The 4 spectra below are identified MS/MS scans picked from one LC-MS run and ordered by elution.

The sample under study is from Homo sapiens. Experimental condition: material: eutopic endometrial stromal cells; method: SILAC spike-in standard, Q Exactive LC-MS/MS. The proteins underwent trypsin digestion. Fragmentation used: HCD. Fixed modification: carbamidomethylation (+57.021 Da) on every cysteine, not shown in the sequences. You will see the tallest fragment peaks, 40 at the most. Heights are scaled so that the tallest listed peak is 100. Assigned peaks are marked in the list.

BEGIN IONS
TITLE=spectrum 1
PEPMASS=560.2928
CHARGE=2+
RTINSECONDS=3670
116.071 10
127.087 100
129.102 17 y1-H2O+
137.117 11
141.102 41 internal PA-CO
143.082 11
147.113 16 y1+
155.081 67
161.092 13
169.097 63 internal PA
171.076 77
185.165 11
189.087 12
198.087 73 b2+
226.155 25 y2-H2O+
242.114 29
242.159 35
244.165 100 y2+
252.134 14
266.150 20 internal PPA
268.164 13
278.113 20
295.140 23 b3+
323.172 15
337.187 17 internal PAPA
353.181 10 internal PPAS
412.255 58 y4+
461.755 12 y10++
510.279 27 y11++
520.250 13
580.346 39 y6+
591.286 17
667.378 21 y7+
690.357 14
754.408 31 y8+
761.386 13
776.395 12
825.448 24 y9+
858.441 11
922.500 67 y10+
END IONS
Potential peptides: {"[Carbamyl]-GPPASSPAPAPK": "99%"}
Mods: carbamylation on the N-terminus
Bonds covered: 9 of 11
Source protein: Zyxin (ZYX, Q15942)
Residues: 254-265
Neutral mass: 1118.571 Da

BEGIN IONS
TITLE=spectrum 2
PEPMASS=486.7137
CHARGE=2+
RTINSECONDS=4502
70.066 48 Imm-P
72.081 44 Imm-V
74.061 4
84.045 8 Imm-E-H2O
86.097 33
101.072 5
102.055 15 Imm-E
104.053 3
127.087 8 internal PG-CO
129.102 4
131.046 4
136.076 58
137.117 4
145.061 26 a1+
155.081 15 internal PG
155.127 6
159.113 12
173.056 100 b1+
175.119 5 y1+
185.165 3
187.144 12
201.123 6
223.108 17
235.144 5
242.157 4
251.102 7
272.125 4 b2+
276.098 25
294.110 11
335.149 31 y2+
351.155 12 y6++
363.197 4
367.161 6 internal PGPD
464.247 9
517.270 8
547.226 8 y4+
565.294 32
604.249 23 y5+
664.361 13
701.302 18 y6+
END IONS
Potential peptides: {"[Carbamyl]-EVPGPDCR": "99%"}
Mods: carbamylation on the N-terminus
Bonds covered: 6 of 7
Source protein: Fascin (FSCN1, Q16658)
Residues: 83-90
Neutral mass: 971.413 Da

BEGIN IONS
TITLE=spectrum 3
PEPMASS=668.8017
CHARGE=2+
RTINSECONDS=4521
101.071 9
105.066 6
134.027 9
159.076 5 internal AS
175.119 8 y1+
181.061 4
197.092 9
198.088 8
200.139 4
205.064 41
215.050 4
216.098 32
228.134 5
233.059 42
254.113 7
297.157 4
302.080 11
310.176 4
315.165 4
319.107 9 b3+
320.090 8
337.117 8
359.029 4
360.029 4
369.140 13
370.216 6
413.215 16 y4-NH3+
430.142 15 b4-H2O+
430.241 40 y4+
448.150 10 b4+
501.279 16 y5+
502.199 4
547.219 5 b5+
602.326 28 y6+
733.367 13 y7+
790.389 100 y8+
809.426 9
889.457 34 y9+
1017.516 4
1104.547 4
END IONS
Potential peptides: {"CASQ[Deamidated]VGMTAPGTR": "99%"}
Mods: deamidation on Q4
Bonds covered: 8 of 12
Source protein: Calponin-2 (CNN2, Q99439)
Residues: 215-227
Neutral mass: 1335.589 Da

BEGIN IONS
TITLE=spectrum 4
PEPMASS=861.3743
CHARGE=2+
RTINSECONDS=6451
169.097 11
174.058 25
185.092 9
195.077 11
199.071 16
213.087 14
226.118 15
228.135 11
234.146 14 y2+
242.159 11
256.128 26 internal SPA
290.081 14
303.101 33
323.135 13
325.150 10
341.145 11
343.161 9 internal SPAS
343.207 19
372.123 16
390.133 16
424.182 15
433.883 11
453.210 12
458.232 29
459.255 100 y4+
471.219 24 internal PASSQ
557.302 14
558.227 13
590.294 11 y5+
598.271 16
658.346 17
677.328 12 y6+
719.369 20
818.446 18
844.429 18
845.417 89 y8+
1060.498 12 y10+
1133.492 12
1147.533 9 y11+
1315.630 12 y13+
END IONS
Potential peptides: {"[Carbamyl]-M[Oxidation]ESPASSQPASMPQSK": "99%"}
Mods: carbamylation on the N-terminus and oxidation on M1
Bonds covered: 8 of 15
Source protein: Dual specificity mitogen-activated protein kinase kinase 3 (MAP2K3, P46734)
Residues: 1-16
Neutral mass: 1720.734 Da